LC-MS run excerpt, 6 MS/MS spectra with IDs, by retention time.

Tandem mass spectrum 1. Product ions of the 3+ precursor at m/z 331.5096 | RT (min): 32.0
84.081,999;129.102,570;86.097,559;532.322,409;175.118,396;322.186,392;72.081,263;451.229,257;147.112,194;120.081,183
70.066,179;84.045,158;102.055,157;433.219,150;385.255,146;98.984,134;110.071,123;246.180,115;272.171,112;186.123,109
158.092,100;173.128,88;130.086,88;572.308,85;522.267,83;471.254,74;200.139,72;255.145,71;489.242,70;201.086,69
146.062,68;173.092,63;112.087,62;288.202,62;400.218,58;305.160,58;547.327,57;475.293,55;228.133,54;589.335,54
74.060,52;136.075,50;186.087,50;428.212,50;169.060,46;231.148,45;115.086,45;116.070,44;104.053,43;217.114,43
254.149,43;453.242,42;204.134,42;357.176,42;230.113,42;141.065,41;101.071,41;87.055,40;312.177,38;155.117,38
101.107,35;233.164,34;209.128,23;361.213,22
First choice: AKAEAAEFR
Confidence: 0.98
Bond coverage: 6 of 8 | Source protein: Proteasome subunit alpha type-1 (SCL1, P21243)
Peak identities:
- y(1), 175.118
- y(2), 322.186
- y(3), 451.229
- y(4), 522.267
- b(2), 200.139
- b(4), 400.218
- b(5), 471.254
- y(1)-NH3, 158.092
- y(2)-NH3, 305.160
- y(3)-H2O, 433.219
- y(3)-H2O(2+), 217.114
- b(3)-NH3, 254.149
- b(5)-H2O, 453.242
- imm(E-H2O), 84.045
- imm(K-NH3), 84.081
- imm(K), 101.107
- imm(E), 102.055
- imm(R-NH3), 112.087
- imm(F), 120.081

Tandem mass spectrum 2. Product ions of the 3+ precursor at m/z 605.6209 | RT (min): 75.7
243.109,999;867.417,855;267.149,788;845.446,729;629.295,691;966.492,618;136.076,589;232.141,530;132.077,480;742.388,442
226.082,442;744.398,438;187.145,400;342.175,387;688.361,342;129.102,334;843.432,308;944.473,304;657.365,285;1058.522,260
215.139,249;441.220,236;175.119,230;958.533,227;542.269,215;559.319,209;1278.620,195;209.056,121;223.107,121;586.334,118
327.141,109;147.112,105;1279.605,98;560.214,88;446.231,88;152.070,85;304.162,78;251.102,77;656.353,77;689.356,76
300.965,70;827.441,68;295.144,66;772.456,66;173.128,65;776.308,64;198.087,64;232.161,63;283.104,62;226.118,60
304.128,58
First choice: FFNQGYNTTLSTHER
Confidence: 0.99
Bond coverage: 10 of 14 | Source protein: Serine/threonine-protein kinase KSP1 (KSP1, P38691)
Peak identities:
- y(1), 175.119
- y(2), 304.162
- y(3), 441.220
- y(4), 542.269
- y(5), 629.295
- y(6), 742.388
- y(7), 843.432
- y(8), 944.473
- y(9), 1058.522
- b(2), 295.144
- a(2), 267.149
- imm(Y), 136.076
Probably mixed in: YSITSASLNPR, 2+, precursor 604.82. Ions: b(2) 251.102, y(5) 586.334, y(6) 657.365, y(7) 744.398, y(8) 845.446, y(9) 958.533

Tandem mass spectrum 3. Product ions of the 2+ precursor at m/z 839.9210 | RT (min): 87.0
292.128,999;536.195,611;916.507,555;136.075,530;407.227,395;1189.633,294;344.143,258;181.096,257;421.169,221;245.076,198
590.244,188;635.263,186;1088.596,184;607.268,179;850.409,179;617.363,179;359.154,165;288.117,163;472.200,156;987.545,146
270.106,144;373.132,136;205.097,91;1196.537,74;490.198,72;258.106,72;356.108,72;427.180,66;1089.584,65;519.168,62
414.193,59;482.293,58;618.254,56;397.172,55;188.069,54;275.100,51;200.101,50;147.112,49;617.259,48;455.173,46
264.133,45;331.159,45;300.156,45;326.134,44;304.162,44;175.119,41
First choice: ATDAMTTAPTTPIPYK
Confidence: 0.99
Bond coverage: 9 of 15 | Source protein: Protein virilizer (VIR1, P53185)
Peak identities:
- y(1), 147.112
- y(3), 407.227
- y(5), 617.363
- y(8), 916.507
- y(9), 987.545
- y(10), 1088.596
- y(11), 1189.633
- b(3), 288.117
- b(4), 359.154
- b(5), 490.198
- b(3)-H2O, 270.106
- a(4), 331.159
- int. PTT, 300.156
- imm(Y), 136.075

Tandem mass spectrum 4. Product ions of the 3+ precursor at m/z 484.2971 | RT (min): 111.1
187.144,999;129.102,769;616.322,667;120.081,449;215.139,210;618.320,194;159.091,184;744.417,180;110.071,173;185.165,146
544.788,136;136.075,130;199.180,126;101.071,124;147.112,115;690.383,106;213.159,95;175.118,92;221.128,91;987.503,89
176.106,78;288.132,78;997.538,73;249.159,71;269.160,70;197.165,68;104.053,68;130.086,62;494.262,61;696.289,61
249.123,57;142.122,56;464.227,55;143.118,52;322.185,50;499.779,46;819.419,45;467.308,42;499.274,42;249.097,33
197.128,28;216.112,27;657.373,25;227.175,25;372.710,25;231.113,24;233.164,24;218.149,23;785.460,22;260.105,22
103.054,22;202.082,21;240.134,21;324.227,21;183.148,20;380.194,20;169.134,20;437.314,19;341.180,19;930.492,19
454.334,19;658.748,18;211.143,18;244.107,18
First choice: KIVIPDKFIQHI
Confidence: 0.90
Bond coverage: 4 of 11 | Source protein: ERAD-associated E3 ubiquitin-protein ligase HRD1 (HRD1, Q08109)
Peak identities:
- y(2), 269.160
- y(5), 657.373
- y(6), 785.460
- y(8), 997.538
- y(8)(2+), 499.274
- b(4), 454.334
- y(3)-NH3, 380.194
- b(3)-NH3, 324.227
- b(4)-NH3, 437.314
- imm(Q), 101.071
- imm(H), 110.071
- imm(F), 120.081
- y(8)(2+) 13C, 499.779

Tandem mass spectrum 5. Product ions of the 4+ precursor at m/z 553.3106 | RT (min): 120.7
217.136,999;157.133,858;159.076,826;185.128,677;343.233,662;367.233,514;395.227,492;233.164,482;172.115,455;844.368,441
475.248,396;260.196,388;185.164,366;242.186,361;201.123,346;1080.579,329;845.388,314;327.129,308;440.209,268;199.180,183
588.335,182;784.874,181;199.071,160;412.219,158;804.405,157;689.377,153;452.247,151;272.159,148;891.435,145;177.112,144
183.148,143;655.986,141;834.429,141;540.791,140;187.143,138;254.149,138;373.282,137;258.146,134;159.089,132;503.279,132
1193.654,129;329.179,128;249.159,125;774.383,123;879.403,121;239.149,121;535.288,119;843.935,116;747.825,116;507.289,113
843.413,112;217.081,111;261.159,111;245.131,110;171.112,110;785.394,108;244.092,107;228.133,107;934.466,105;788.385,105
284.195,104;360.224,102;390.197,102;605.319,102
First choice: LAVLKDTEFIDQNHNVLLK
Confidence: 0.90
Bond coverage: 8 of 18 | Source protein: Antiviral helicase SKI2 (SKI2, P35207)
Peak identities:
- y(2), 260.196
- y(3), 373.282
- y(3)(2+), 187.143
- y(9), 1080.579
- y(9)(2+), 540.791
- y(10), 1193.654
- y(14)(2+), 843.413
- y(15)(3+), 605.319
- b(2), 185.128
- b(3), 284.195
- y(2)-H2O, 242.186
- y(10)-H2O(2+), 588.335
- y(14)-H2O(2+), 834.429
- b(14)-NH3(2+), 804.405
- a(2), 157.133

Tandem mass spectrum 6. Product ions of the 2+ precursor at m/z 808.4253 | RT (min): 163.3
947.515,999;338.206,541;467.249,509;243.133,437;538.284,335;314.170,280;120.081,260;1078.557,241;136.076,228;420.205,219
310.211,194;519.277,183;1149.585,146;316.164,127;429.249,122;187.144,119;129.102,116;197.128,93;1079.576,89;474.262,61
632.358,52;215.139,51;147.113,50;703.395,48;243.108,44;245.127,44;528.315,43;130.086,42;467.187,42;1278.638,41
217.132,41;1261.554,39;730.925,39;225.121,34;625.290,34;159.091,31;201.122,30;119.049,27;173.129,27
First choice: [Gln->pyro-Glu]-QLIEAMPFAIVGSEK
Confidence: 0.99
Bond coverage: 10 of 14 | Source protein: Cell division control protein 12 (CDC12, P32468)
Peak identities:
- y(1), 147.113
- y(4), 420.205
- y(5), 519.277
- y(6), 632.358
- y(7), 703.395
- y(9), 947.515
- y(9)(2+), 474.262
- y(10), 1078.557
- y(11), 1149.585
- y(12), 1278.638
- b(2), 225.121
- b(3), 338.206
- b(4), 467.249
- b(5), 538.284
- y(1)-H2O, 129.102
- y(1)-NH3, 130.086
- a(2), 197.128
- a(3), 310.211
- int. IE-CO, 215.139
- int. PF-CO, 217.132
- int. IE, 243.133
- int. PF, 245.127
- int. IEA, 314.170
- int. PFA, 316.164
- int. PFAI, 429.249
- int. PFAIV, 528.315
- imm(F), 120.081

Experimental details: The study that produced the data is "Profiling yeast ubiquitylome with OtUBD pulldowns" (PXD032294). Sample from Saccharomyces cerevisiae. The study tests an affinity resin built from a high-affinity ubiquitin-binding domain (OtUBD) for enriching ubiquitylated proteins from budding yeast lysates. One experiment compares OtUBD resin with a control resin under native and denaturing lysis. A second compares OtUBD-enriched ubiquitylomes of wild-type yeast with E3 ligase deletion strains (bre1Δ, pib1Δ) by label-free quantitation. Sample conditions: material: whole cell lysate, affinity pulldown eluate; medium: YPD; time: mid-exponential phase. The peptides result from digestion with trypsin. The mass spectrometer was Q Exactive.